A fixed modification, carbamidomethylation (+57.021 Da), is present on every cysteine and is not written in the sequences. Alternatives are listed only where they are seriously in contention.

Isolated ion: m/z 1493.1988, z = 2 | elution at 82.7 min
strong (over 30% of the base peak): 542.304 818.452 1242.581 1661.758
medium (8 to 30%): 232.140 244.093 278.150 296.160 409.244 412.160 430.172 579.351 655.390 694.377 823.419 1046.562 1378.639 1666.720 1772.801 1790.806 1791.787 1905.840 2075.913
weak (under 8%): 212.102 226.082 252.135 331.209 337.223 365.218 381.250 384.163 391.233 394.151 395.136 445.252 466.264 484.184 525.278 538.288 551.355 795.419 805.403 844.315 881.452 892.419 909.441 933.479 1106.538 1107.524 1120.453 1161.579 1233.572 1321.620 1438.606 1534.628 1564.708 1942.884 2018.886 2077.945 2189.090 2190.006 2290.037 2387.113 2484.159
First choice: not identified
Observed mass: 2984.383 Da

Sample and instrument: Source species: Hyphomicrobium sp. MC8b. Cell pellets lysed in LDS buffer with bead beating; short SDS-PAGE, single gel band in-gel trypsin digestion; nanoLC C18 90-min gradient on Q Exactive HF, Top20 data-dependent HCD, label-free quantification. Recorded for this sample: strain: MC8b; material: cells; medium: mineral minimal medium; time: exponential phase; genome: PRJEB40967. Protein cleavage by trypsin. MS instrument: Q Exactive HF.